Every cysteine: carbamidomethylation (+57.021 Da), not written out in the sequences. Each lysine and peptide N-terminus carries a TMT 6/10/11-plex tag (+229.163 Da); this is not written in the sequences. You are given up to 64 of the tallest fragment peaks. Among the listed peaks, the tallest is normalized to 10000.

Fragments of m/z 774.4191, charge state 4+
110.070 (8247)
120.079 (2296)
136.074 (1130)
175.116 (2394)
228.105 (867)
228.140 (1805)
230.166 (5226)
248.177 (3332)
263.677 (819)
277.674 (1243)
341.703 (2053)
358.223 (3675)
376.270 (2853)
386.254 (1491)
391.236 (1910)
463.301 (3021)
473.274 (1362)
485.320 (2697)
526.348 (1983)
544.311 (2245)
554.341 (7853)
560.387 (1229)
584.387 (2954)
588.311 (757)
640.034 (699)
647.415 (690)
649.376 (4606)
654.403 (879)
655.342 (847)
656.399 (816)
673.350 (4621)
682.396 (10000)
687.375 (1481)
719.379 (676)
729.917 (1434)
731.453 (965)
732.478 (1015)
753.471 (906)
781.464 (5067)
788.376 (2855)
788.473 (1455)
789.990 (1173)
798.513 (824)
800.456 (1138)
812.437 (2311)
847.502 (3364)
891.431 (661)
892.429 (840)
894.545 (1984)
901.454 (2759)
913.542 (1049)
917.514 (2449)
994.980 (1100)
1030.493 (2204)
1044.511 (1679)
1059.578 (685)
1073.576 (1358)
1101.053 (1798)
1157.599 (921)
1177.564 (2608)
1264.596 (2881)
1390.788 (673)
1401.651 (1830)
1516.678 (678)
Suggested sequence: AGPVQVLIVKDDHSFELDEAALNR
Estimated probability: 0.99
Matched intensity: 64%
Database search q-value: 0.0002
From protein: Atlastin-1 (Atl1, Q8BH66)
Location: 32-55
Order not fixed by the main ion series: A1-G2, P3-V4, A21-N23
Matched peaks:
imm. H: 110.070
imm. F: 120.079
y1: 175.116
cleaved tag: 230.166
b2: 358.223
y4: 473.274
a4: 526.348
y5: 544.311
b4: 554.341
KDD internal: 588.311
b14 3+: 640.034
a5: 654.403
y6-H2O: 655.342
y6: 673.350
b5: 682.396
VKDD internal: 687.375
b10 2+: 732.478
a6: 753.471
b6: 781.464
y7: 788.376
b11 2+: 789.990
b12 2+: 847.502
b7: 894.545
y8: 901.454
y15 2+: 994.980
y9: 1030.493
y16 2+: 1044.511
y17 2+: 1101.053
y18 2+: 1157.599
y10: 1177.564
y11: 1264.596
y12: 1401.651
y13: 1516.678

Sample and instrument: Sample species: Mus musculus. Sample conditions: run type: fraction series; material: striatum; mixed conditions: vehicle + L-dopa and sitagliptin + L-dopa; fraction: fraction 03. Proteins were digested with trypsin. Fragmentation was carried out by HCD, with Orbitrap Exploris 240 as the instrument.